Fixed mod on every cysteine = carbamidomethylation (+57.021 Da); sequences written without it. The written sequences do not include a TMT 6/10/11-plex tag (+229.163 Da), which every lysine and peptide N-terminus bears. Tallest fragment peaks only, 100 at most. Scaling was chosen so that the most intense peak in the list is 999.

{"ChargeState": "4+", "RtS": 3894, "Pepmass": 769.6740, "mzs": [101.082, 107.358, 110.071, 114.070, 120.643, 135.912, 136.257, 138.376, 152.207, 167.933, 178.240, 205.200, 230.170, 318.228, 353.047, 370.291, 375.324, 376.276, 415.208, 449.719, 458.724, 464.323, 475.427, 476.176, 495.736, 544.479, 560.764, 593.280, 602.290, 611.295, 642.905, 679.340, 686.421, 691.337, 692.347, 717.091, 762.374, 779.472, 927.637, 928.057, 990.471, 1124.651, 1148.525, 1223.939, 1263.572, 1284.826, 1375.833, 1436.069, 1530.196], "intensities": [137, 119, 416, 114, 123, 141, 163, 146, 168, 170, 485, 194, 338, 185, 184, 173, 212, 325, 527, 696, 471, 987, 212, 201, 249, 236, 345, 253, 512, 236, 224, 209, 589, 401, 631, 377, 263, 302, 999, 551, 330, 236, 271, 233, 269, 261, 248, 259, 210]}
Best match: METTHSFGTPSISVSTQQPPKK
Chance of being right: 0.90
Mods: only the fixed ones | Mass error: -0.3 ppm | Intensity explained: 52% | Bonds covered: 10 of 21 | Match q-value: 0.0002 | Taxon: Felis catus
Identified fragments: Imm-H (110.071); whole tag (230.170); y(1) (376.276); b(5)^2 (415.208); b(6)-H2O^2 (449.719); b(6)^2 (458.724); y(4)^2 (464.323); b(8)^2 (560.764); b(9)-H2O^2 (602.290); b(9)^2 (611.295); y(7)^2 (642.905); y(8)^2 (686.421); b(4) (692.347); y(10)^2 (779.472); y(4) (927.637); y(13)^2 (928.057)

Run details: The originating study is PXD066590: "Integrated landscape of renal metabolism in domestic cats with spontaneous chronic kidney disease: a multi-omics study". The sample under study is from Felis catus. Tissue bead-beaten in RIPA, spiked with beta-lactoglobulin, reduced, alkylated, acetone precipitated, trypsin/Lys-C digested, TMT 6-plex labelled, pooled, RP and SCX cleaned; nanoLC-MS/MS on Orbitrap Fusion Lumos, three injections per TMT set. Experimental condition: material: kidney medulla. Cleavage enzyme: trypsin. The experiment used Orbitrap Fusion Lumos as its mass spectrometer.